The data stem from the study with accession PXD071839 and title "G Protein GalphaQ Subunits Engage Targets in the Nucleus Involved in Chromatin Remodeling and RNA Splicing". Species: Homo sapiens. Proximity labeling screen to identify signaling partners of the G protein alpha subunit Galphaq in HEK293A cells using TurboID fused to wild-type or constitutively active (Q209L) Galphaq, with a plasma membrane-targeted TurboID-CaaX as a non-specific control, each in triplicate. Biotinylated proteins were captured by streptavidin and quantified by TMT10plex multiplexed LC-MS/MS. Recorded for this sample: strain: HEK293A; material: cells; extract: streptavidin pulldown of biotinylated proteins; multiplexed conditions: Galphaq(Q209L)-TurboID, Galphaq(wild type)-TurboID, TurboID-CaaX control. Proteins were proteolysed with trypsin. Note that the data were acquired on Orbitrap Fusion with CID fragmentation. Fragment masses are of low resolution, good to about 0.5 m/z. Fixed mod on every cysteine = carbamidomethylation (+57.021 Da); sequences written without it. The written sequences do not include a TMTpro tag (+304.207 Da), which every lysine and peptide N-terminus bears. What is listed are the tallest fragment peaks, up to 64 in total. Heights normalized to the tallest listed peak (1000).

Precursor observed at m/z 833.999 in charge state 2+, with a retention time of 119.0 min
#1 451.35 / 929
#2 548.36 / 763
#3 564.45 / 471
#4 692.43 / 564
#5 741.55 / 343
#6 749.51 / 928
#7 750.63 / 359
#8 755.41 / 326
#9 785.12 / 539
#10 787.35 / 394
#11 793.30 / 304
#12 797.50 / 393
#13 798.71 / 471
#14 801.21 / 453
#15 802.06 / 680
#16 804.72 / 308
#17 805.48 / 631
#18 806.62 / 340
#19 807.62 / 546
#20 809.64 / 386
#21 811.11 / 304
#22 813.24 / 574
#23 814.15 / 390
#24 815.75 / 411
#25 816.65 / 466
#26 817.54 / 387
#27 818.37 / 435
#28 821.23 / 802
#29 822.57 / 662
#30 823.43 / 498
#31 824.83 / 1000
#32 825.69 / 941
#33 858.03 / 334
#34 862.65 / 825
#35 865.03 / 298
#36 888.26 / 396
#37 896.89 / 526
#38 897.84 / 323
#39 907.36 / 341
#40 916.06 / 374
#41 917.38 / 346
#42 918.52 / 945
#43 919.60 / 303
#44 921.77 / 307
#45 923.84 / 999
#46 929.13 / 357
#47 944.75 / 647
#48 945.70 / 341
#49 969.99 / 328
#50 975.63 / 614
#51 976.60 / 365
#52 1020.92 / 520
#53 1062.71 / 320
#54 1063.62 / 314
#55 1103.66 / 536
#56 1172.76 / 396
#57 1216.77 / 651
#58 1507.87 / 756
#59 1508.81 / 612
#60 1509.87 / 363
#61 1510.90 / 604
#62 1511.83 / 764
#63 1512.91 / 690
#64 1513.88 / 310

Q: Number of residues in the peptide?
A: It has 10 residues.

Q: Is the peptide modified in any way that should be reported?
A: No, there is none to report.

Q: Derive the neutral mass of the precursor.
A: (m/z − 1.00728) × 2 = 1665.983 Da.

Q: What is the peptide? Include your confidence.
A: GENSILGQLK, high

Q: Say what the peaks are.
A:
  451.35 y1
  564.45 y2
  692.43 b4 or y3
  749.51 y4
  750.63 y4 isotope
  805.48 b5
  806.62 b5 isotope
  824.83 p-H2O++
  862.65 y5
  918.52 b6
  919.60 b6 isotope
  975.63 y6 or b7
  1062.71 y7
  1103.66 b8
  1216.77 b9

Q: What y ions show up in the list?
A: y1, y2, y4, y5 and y7.

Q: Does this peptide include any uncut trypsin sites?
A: No missed sites.